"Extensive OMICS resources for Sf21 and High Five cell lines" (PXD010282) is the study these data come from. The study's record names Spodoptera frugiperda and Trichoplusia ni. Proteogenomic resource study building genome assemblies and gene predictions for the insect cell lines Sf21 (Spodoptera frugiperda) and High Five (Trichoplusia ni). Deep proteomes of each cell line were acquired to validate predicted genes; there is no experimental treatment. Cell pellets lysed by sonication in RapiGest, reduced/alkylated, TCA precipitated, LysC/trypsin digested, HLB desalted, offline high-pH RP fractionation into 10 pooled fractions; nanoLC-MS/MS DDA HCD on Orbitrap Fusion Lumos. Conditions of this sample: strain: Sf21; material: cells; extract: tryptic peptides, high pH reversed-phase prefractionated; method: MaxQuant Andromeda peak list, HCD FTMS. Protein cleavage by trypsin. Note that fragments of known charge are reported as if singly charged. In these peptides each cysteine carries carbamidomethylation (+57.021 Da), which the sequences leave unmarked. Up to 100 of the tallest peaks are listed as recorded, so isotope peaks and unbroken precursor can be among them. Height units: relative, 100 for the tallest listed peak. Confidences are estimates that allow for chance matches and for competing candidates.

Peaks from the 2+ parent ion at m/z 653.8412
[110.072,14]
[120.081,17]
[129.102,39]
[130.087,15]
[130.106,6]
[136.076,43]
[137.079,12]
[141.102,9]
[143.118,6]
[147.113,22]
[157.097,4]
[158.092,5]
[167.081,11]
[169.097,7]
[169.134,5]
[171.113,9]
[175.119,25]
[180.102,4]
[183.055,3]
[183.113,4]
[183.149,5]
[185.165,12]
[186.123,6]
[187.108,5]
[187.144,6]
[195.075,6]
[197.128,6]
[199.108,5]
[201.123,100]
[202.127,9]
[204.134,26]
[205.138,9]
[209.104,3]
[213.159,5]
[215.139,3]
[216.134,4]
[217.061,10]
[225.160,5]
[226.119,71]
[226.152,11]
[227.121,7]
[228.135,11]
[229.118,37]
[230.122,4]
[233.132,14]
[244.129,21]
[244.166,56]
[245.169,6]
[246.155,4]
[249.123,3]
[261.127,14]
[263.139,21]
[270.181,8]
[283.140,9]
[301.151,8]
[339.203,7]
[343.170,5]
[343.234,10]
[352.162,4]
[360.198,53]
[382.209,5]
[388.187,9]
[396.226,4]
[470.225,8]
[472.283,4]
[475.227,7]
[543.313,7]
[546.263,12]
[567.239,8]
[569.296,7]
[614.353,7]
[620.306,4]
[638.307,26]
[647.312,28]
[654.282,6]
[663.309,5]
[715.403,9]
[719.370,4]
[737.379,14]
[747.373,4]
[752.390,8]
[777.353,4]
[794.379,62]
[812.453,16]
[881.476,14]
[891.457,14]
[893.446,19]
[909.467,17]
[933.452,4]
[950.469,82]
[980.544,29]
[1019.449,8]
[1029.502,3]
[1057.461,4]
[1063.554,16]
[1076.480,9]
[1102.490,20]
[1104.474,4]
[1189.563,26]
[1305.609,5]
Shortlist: {"GSVIGVFTADNAR": "99%"}
Modifications: none | Formula: C56H91N17O19 | Backbone bonds with an ion: 10 of 12 | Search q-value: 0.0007 | Observed mass: 1305.668 Da
Marked peaks: y9 950.469, b3-H2O 226.119, y7 794.379, y3 360.198, y6 647.312, y1 175.119, b3 244.129, y8 893.446, imm. F 120.081, y10 1063.554, y5 546.263, int(VIG) 270.181, y4 475.227, b3-H2O isotope 227.121, b4-H2O 339.203, y1-NH3 158.092, y3-NH3 343.170, y7-NH3 777.353, b5-H2O 396.226, a3 216.134, y2 246.155